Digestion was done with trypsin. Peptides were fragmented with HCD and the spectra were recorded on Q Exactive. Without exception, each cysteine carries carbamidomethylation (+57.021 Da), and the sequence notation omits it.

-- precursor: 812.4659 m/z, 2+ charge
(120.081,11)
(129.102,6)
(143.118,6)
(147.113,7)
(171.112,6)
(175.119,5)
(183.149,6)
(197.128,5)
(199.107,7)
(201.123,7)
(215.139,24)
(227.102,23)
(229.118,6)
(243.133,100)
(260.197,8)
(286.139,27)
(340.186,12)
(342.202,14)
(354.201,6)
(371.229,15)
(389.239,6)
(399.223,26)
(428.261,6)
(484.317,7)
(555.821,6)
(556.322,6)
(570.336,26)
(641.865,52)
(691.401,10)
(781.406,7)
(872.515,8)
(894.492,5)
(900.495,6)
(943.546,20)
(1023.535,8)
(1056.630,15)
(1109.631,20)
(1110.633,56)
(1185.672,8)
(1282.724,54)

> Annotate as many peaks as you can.
129.10 [y1-18]; 147.11 [y1]; 197.13 [internal VP]; 199.11 [internal PE-28]; 201.12 [internal EV-28]; 215.14 [a2]; 227.10 [internal PE]; 229.12 [internal EV]; 243.13 [b2]; 260.20 [y2]; 340.19 [internal PEI]; 342.20 [b3]; 371.23 [y3-18]; 389.24 [y3]; 484.32 [y4-18]; 641.87 [y11(2+)]; 691.40 [y12(2+)]; 872.52 [y7]; 943.55 [y8]; 1056.63 [y9]; 1185.67 [y10]; 1282.72 [y11]

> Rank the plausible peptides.
#1 IEVPEIAEQLIEIK (prob. 99%)
Apparently also in the isolation window: GIDLLPLTIDPLQGR (2+), giving 171.11 [b2]; 175.12 [y1]; 286.14 [b3]; 399.22 [b4]; 570.34 [y5]; 1109.63 [y10]